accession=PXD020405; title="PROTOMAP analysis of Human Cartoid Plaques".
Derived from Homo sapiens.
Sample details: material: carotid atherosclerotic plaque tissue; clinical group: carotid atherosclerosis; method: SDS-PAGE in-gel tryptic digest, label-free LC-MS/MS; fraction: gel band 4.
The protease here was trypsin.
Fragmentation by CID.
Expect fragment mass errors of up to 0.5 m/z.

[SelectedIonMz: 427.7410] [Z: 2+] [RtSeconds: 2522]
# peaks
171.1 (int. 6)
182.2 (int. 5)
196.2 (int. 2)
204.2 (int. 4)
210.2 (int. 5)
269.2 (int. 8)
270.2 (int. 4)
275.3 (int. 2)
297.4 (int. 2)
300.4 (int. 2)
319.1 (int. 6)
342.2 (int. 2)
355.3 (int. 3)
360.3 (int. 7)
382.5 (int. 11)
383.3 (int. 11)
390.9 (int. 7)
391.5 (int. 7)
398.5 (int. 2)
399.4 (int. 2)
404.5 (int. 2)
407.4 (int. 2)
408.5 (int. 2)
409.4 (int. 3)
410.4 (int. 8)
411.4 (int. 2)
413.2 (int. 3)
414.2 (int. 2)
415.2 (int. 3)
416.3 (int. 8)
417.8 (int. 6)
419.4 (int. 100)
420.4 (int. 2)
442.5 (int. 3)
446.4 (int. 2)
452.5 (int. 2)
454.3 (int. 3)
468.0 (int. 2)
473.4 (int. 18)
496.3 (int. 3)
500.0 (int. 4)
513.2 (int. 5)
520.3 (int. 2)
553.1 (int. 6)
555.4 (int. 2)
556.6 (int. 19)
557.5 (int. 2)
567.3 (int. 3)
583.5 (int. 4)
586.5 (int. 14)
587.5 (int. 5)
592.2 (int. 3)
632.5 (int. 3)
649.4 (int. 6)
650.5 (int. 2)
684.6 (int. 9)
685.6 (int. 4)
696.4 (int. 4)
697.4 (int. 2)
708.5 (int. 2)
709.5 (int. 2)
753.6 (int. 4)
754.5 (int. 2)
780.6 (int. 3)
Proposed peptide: VAEVHTAK
Confidence in the match: fairly high, 90%
Modifications: none | Molecular formula: C37H63N11O12 | Matched intensity: 6% | Cleavages seen: 3 of 7 | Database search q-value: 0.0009 | Measured neutral mass: 853.467 Da
Marked peaks: 171.1 b2, 399.4 b4, 555.4 y5, 684.6 y6, 685.6 y6 M+1